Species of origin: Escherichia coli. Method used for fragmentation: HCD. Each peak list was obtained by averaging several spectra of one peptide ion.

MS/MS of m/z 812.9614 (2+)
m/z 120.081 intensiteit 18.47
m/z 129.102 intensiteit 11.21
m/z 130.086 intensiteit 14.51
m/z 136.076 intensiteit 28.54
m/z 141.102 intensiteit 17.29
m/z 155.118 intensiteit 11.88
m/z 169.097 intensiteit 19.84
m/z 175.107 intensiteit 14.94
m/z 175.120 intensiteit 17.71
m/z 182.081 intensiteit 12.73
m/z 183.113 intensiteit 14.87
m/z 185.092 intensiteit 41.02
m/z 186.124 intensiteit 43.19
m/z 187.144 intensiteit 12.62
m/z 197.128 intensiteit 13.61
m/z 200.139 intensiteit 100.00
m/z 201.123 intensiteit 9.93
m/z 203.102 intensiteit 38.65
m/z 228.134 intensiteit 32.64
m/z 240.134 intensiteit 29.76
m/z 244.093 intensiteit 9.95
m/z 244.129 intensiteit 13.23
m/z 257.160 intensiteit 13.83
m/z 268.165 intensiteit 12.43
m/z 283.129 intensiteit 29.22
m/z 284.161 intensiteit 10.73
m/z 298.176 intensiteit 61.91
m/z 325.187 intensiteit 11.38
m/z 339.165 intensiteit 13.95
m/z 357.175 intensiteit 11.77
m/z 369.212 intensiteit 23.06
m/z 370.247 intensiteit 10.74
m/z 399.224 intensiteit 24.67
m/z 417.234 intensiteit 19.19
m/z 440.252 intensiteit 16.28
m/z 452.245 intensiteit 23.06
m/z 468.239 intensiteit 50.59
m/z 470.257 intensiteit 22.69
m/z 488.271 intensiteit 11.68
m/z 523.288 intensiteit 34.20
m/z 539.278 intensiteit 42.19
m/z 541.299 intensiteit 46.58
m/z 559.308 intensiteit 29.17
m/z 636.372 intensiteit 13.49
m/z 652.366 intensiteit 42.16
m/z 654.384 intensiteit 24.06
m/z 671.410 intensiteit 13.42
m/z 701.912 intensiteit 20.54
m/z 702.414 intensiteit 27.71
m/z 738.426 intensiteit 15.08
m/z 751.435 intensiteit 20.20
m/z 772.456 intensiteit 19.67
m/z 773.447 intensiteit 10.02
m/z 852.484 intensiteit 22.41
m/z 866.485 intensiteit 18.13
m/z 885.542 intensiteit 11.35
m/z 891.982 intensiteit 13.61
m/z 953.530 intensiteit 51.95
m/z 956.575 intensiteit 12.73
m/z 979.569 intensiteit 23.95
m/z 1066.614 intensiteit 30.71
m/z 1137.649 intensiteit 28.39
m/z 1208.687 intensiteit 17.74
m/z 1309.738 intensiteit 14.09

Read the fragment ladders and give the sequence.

Neutral precursor mass: 1623.908 Da, from m/z 812.9614 at charge 2+.

Series: y; read from: C-terminus; start: water plus a proton (19.018):
y? 539.278: +520.260 = unidentified residues
y? 652.366: +113.088 = L/I
y? 751.435: +99.069 = V
y? 852.484: +101.049 = T
y? 953.530: +101.046 = T
y? 1066.614: +113.084 = L/I
y? 1137.649: +71.035 = A
y? 1208.687: +71.038 = A
y? 1309.738: +101.051 = T
Gap from the last y ion to MH+: 315.18 = unidentified residues

b-ion series, N-terminus onward, starting at 1.007 (a proton):
b2 203.102: +202.095 = a mass that would fit A + M, or C + V, or T + T
b4 417.234: +214.132 = a mass that would fit L/I + T
b5 488.271: +71.037 = A
b6 559.308: +71.037 = A
b8 773.447: +214.139 = a mass that would fit L/I + T

Joining the ladders at b 203.102 and y 1309.738: 113.08 = L/I

That gives [gap 202.095]LTAALTTVL[gap 520.260]; these steps do not settle the rest. Each L may be isoleucine.

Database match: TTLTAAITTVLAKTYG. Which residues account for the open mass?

202.095: TT, 202.095 by calculation
520.260: AKTYG, 520.265 by calculation
The peptide's calculated mass is 1623.908 Da.

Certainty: firm, 99%
Marked peaks:
136.076  imm. Y
175.107  a(2)
183.113  int. TV-H2O
185.092  b(2)-H2O
200.139  int. AK
201.123  int. TV
203.102  b(2)
244.129  int. TAA
298.176  b(3)-H2O
399.224  b(4)-H2O
417.234  b(4)
470.257  b(5)-H2O
488.271  b(5)
539.278  y(5)
541.299  b(6)-H2O
559.308  b(6)
652.366  y(6)
654.384  b(7)-H2O
751.435  y(7)
773.447  b(8)
852.484  y(8)
953.530  y(9)
1066.614  y(10)
1137.649  y(11)
1208.687  y(12)
1309.738  y(13)